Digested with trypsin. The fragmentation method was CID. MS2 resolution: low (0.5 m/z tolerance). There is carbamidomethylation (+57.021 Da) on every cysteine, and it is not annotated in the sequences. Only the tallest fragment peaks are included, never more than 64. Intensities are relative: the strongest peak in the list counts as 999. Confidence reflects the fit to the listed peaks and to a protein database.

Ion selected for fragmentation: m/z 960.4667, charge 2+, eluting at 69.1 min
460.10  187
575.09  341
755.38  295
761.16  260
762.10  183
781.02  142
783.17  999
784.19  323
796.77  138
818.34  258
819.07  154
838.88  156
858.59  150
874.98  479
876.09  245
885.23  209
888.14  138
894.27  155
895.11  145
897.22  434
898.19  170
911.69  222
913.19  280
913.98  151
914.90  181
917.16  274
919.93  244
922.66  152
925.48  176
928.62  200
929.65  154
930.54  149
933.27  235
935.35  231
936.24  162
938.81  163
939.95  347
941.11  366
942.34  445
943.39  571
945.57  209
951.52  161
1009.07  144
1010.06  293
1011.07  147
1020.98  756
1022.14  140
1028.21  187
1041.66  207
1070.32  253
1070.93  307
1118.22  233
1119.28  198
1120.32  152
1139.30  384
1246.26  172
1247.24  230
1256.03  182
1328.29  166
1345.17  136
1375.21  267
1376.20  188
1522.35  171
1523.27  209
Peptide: GNLLFEQDQNWDTALR (confidence 0.99)
Modifications: none; Formula: C84H126N24O28; Bonds covered: 9 of 15; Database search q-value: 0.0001; Measured neutral mass: 1918.919 Da
Peak annotations: 460.10 y4, 575.09 y5, 761.16 y6, 818.34 y13^2+, 874.98 y14^2+, 917.16 b8, 1028.21 b9-NH3, 1118.22 y9, 1119.28 y9 isotope, 1246.26 y10, 1328.29 b11-NH3, 1522.35 y12